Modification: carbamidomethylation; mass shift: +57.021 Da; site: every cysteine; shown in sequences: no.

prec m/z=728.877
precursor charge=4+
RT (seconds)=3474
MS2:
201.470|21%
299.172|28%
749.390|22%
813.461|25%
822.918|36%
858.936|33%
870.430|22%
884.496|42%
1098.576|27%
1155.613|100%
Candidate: AVQASGQDIEVVAFNDLGDVATMAHLLK
ID confidence: probable
Alternatives: none
Bond coverage: 8 of 27
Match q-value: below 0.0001
Protein: Glyceraldehyde-3-phosphate dehydrogenase (RAM_14220, A0A9R0NVE4)
Observed mass: 2911.479 Da
Order taken from the database: A1-Q3, A4-I9, E10-A13, N15-L17, D19-V20, T22-K28
What each peak is: y7 (813.461), y8 (884.496), y10 (1098.576), y11 (1155.613), y14^2 (749.390), y15^2 (822.918), b3 (299.172), b9 (870.430)

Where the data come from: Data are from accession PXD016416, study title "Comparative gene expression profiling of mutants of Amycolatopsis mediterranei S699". Species: Amycolatopsis mediterranei S699. Proteolysis: trypsin. Instrument: Q Exactive.